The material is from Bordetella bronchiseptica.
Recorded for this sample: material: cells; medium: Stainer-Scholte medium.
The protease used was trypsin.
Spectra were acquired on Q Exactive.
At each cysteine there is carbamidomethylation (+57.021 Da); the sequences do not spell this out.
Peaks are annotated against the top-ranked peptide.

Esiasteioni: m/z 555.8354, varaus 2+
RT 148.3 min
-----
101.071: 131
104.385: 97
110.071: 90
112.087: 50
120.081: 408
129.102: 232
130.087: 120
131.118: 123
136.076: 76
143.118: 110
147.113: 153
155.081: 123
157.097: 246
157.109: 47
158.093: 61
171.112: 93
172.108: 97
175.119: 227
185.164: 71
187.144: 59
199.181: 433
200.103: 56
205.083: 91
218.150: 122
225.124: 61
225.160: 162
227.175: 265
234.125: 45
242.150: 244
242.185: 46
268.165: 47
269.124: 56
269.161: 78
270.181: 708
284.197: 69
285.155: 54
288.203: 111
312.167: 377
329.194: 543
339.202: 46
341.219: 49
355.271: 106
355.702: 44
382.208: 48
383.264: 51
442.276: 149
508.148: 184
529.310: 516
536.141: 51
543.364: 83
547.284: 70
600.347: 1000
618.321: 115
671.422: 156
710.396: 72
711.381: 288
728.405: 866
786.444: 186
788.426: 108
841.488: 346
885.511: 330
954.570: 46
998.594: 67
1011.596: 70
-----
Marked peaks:
mz,ion
175.119,y1
329.194,y3
442.276,y4
529.310,y5
600.347,y6
728.405,y7
841.488,y8
954.570,y9
1011.596,y10
157.097,b2
270.181,b3
383.264,b4
157.109,y1-H2O
158.093,y1-NH3
312.167,y3-NH3
710.396,y7-H2O
711.381,y7-NH3
355.702,y7-H2O++
129.102,a2
242.185,a3
355.271,a4
143.118,internal-GL-CO
155.081,internal-PG
171.112,internal-GL
172.108,internal-QA-CO
200.103,internal-QA
242.150,internal-LQ
268.165,internal-LPG
284.197,internal-GLL
101.071,imm Q
112.087,imm R-NH3
Top hit: VGLLQASLPGR (confident, 99%)
Chemical formula: C49H87N15O14
Calculated mass: 1109.6557 Da
Precursor mass error: +0.5 ppm
Matched intensity: 63%
Backbone bonds with an ion: 9 of 10
Protein match: Dihydrofolate synthase/folylpolyglutamate synthase (folC, A0ABR4RHE8)
Protein positions: 283-293
Taxon: Bordetella bronchiseptica
Likely interfering peptide: ILVDQGLVVR (2+, m/z 556.35): b2 227.175, y5 543.364, y6 671.422, y7 786.444, y8 885.511, y9 998.594